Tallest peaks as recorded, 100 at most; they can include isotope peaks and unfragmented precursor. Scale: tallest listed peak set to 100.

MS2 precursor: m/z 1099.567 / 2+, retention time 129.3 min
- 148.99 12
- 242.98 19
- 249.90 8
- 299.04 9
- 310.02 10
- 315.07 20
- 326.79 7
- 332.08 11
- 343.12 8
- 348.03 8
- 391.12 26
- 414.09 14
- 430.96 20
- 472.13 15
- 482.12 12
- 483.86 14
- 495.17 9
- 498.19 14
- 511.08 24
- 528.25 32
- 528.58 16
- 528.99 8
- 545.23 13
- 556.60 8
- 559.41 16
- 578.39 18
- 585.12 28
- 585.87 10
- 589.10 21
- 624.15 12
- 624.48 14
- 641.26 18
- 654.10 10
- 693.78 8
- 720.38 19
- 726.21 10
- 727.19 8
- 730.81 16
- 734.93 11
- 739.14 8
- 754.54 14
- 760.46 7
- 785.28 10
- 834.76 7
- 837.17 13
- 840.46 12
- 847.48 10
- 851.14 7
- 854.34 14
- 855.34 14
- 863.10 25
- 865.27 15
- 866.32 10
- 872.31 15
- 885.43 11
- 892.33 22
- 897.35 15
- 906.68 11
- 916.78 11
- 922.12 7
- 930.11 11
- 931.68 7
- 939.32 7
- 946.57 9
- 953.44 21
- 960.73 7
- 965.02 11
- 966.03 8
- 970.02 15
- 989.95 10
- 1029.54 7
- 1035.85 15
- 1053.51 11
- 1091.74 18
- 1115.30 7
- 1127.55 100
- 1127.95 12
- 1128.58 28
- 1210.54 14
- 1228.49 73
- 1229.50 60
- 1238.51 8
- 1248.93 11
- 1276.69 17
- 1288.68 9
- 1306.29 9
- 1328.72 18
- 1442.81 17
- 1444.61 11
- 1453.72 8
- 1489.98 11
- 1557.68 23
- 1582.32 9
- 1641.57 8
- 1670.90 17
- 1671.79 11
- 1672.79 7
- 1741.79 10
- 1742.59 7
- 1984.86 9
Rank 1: NVENALDDVTPGTLGETALIR, almost certain, 99%
PTMs: none; Chemical formula: C93H156N26O35; Share of listed intensity explained: 35%; Bond coverage: 10 of 20; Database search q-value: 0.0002; Neutral mass: 2197.119 Da; Order not shown by the fragments: N1-V2, D8-V9, P11-T13, L14-T17, A18-R21
Peak assignments:
| m/z | ion |
|---|---|
| 315.07 | a3 |
| 343.12 | b3 |
| 472.13 | y4 |
| 511.08 | b5-NH3 |
| 528.25 | b5 |
| 624.15 | b6-NH3 |
| 641.26 | b6 |
| 854.34 | b8-NH3 |
| 872.31 | y8 |
| 953.44 | b9-NH3 |
| 1053.51 | b10-H2O |
| 1127.55 | y11 |
| 1228.49 | y12 |
| 1229.50 | y12 iso1 |
| 1442.81 | y14 |
| 1557.68 | y15 |
| 1670.90 | y16 |
| 1671.79 | y16 iso1 |
| 1741.79 | y17 |
| 1742.59 | y17 iso1 |
| 1984.86 | y19 |

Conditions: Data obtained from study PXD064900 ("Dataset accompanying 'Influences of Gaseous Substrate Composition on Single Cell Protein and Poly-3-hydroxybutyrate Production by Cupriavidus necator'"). Material from Cupriavidus necator H16 was analysed. Sample conditions: strain: H16 (ATCC 17699); material: cell pellet; medium: defined minimal medium DSM 55 modified. The proteins were cleaved with trypsin. Instrument | Orbitrap Fusion Lumos. Expect fragment mass errors of up to 0.5 m/z.